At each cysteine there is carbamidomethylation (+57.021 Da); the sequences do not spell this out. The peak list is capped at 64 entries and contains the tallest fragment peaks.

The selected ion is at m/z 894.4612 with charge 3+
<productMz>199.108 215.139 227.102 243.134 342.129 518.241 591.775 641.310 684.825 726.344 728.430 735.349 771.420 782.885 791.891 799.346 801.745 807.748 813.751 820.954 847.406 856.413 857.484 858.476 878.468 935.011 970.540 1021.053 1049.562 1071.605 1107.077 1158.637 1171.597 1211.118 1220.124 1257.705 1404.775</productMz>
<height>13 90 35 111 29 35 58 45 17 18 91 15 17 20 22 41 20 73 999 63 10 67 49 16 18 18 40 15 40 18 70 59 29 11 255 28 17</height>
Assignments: 728.430 y7, 1071.605 y10, 1158.637 y11, 1257.705 y12, 1404.775 y13, 771.420 y14^2, 820.954 y15^2, 878.468 y16^2, 935.011 y17^2, 1021.053 y19^2, 1049.562 y20^2, 1107.077 y21^2, 1171.597 y22^2, 1220.124 y23^2, 813.751 y23^3, 243.134 b2, 856.413 b16^2, 1211.118 y23-18^2, 847.406 b16-18^2, 215.139 a2, 199.108 internal-EP-28, 227.102 internal-EP, 342.129 internal-PED
Best candidate: LEPEDGTALDVHFVSTLEPLSNAVK
Reliability: near certain, 99%
PTMs: none
Formula: C119H189N29O41
Theoretical neutral mass: 2680.3596 Da
Error: +0.8 ppm
Matched intensity: 82%
Bonds covered: 15 of 24
Residues whose order the peaks leave open: L1-E2, T7-A8, L17-E18, P19-K25

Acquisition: Experimental condition: run type: standard. Fragmentation used: HCD. These are synthetic peptides, not a digest.